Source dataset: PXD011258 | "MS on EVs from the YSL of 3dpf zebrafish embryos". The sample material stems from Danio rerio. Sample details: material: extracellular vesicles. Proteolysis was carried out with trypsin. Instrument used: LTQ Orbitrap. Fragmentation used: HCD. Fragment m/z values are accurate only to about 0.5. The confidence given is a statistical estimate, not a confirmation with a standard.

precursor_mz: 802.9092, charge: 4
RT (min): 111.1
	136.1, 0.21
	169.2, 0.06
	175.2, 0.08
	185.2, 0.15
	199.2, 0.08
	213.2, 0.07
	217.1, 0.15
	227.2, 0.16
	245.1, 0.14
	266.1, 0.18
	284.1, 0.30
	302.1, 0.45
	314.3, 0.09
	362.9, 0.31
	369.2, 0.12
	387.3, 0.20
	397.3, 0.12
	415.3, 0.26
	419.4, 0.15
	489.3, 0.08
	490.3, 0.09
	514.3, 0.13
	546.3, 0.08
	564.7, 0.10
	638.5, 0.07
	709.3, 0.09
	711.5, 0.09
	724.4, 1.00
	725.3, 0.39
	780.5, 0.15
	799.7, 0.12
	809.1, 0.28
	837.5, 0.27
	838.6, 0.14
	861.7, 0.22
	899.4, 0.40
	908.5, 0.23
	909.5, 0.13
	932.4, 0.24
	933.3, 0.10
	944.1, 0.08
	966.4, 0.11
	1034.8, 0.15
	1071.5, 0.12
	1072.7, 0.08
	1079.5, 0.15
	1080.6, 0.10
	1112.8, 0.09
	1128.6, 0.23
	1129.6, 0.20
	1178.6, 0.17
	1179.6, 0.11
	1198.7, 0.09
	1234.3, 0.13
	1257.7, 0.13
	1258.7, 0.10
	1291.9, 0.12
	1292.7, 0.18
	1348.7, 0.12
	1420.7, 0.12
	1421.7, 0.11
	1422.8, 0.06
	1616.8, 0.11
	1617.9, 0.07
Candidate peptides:
  [Acetyl]-TTGIVLDAGDGVTHNVPVYEGYALPHAIMR: 85%
Modified residues: acetylation on the N-terminus
Elemental formula: C143H222N38O44S
Mass error: +1.7 ppm
Backbone bonds with an ion: 19 of 29
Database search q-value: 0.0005
Neutral mass: 3207.608 Da
Matched peaks: 136.1: immonium Y, 175.2: y1, 217.1: a2, 227.2: b2-H2O, 245.1: b2, 284.1: b3-H2O, 302.1: b3, 314.3: y5 2+ or b6 2+, 362.9: y6 2+, 397.3: b4-H2O, 415.3: b4, 419.4: y7 2+ or y3, 490.3: y4, 514.3: b5, 564.7: y10 2+, 724.4: y6, 725.3: y6 13C, 780.5: y21 3+, 799.7: y22 3+, 809.1: y14 2+, 837.5: y7, 838.6: y7 13C, 861.7: y24 3+, 899.4: y25 3+, 908.5: y8, 909.5: y8 13C, 932.4: y26 3+, 1034.8: y18 2+, 1071.5: y9, 1112.8: y20 2+, 1128.6: y10, 1129.6: y10 13C, 1198.7: y22 2+, 1234.3: y23 2+ or b24-H2O 2+, 1257.7: y11, 1258.7: y11 13C, 1291.9: y24 2+ or b25 2+, 1420.7: y12, 1421.7: y12 13C, 1616.8: y14, 1617.9: y14 13C